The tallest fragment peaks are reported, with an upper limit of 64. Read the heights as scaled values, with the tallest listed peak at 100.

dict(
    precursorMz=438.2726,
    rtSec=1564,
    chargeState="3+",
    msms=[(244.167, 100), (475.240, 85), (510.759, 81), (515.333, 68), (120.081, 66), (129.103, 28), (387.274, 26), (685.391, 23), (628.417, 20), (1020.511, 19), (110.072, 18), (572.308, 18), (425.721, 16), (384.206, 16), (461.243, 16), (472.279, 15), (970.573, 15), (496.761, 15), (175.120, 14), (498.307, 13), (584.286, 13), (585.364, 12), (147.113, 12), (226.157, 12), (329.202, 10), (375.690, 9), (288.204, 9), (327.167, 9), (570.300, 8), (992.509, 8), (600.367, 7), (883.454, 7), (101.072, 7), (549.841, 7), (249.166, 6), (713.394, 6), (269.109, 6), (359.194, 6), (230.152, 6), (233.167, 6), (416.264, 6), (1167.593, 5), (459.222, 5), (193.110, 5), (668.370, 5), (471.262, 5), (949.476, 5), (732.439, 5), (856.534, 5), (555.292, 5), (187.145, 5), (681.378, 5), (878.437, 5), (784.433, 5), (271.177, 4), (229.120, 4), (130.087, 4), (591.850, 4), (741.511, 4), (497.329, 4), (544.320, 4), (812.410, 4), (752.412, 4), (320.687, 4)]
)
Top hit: ITKNDLLQVIR
Chance of being right: 0.99
Mods: none; Monoisotopic mass: 1311.7874 Da; Matched intensity: 28%; Bond coverage: 10 of 10; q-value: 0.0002; Protein: Damage-control phosphatase ARMT1-like metal-binding domain-containing protein (C3Y92_06435, A0A4P6HJ70); Location: 320-330; Neutral mass: 1311.796 Da; Residues whose order the peaks leave open: none
Annotation:
101.072: imm Q
175.120: y1
187.145: a2
271.177: y2-NH3
288.204: y2
387.274: y3
459.222: int TKND
471.262: int KNDL
498.307: y4-NH3
515.333: y4
549.841: y9^2+
572.308: b5
591.850: y10-NH3^2+
600.367: y10^2+
628.417: y5
668.370: b6-NH3
685.391: b6
741.511: y6
856.534: y7
970.573: y8
Likely also present: HMDRLPQAAFIIDPK, charge 4, m/z 438.74; its peaks: y1 147.113, y2 244.167, b2 269.109, y3 359.194, y4 472.279, y5 585.364, y6 732.439, b7 878.437, b8 949.476, b9 1020.511

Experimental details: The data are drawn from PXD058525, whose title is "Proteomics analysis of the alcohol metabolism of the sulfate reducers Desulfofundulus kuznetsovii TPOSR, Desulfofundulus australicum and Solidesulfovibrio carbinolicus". The proteins were cleaved with trypsin. The spectra come from Orbitrap Exploris 480, and fragmentation was by HCD.